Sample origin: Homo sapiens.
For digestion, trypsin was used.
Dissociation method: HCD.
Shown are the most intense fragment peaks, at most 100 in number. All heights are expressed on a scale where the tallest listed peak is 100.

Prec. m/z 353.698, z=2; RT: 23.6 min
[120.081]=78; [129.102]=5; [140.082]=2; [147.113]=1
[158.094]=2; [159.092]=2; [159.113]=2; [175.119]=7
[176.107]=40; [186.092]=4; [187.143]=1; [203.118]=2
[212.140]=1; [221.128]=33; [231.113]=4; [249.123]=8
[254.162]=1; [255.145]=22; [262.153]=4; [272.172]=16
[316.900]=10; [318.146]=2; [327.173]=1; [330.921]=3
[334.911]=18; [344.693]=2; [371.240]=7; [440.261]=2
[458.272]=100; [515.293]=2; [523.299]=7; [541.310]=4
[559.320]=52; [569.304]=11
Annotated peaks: {"y1": 175.119, "y2": 272.172, "y3": 371.240, "y4": 458.272, "y5": 559.320, "b2": 249.123, "y1-NH3": 158.094, "y2-H2O": 254.162, "y2-NH3": 255.145, "y4-H2O": 440.261, "y5-H2O": 541.310, "b2-H2O": 231.113, "b3-H2O": 318.146, "a2": 221.128, "p-H2O^2": 344.693, "F immonium": 120.081}
Candidates:
1) FTSVPR, probability 0.99
Modifications: none
Elemental formula: C32H51N9O9
Theoretical neutral mass: 705.3810 Da
Precursor neutral mass: 705.381 Da
Residues the ladder does not order: none